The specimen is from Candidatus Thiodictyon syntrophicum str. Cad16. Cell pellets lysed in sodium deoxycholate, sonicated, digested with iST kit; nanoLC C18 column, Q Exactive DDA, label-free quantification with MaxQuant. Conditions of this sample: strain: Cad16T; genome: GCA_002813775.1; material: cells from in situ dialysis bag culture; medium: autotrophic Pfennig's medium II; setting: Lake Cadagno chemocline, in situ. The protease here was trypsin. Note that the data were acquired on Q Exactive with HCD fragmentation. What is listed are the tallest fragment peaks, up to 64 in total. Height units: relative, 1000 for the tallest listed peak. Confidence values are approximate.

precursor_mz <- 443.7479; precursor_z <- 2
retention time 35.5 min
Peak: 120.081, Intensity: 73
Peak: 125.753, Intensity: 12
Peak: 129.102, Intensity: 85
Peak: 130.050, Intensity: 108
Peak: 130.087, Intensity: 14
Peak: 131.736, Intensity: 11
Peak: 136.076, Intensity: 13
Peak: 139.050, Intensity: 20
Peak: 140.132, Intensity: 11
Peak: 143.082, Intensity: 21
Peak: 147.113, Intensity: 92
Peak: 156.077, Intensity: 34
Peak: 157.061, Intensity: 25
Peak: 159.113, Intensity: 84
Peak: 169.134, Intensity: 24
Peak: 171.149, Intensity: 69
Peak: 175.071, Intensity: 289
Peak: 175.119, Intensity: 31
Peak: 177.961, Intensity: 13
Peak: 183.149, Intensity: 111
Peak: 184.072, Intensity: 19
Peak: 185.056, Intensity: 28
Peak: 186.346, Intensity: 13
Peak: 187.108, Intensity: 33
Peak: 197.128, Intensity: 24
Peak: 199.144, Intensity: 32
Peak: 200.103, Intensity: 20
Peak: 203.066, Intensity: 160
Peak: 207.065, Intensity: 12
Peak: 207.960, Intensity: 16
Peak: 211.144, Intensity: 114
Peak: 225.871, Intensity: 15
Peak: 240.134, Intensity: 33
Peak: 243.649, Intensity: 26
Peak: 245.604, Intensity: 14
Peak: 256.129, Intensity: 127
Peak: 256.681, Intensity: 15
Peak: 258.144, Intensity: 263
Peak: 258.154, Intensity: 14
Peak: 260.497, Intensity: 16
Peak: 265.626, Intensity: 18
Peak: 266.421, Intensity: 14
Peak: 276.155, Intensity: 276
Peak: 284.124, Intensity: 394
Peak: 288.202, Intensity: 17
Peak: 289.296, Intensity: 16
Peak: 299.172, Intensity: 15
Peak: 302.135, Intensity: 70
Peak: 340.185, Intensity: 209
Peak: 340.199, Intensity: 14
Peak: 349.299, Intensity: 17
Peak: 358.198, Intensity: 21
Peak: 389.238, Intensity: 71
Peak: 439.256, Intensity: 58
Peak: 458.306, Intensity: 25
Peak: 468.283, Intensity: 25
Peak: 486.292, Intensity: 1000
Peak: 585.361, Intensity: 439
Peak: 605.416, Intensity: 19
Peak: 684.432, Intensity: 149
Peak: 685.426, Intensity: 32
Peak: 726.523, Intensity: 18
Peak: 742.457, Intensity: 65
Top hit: DSVVPIEK, high, 99%
Molecular formula: C39H67N9O14; Theoretical neutral mass: 885.4807 Da; Explained intensity: 81%; Cleavages seen: 6 of 7; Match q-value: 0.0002; Source protein: Phosphate ABC transporter ATP-binding protein (THSYN_30845, A0A2K8UIF4); Position in protein: 39-46; Observed mass: 885.481 Da; Residues the ladder does not order: D1-S2
Assigned peaks:
* 129.10 = y1-H2O
* 130.09 = y1-NH3
* 147.11 = y1
* 159.11 = internal-SV-CO
* 169.13 = internal-VP-CO
* 171.15 = internal-VV-CO
* 175.07 = a2
* 183.15 = internal-PI-CO
* 185.06 = b2-H2O
* 187.11 = internal-SV
* 197.13 = internal-VP
* 199.14 = internal-VV
* 203.07 = b2
* 211.14 = internal-PI
* 243.65 = y4^2
* 258.14 = y2-H2O
* 276.16 = y2
* 284.12 = b3-H2O
* 302.14 = b3
* 340.19 = internal-PIE
* 389.24 = y3
* 439.26 = internal-VPIE
* 468.28 = y4-H2O
* 486.29 = y4
* 585.36 = y5
* 684.43 = y6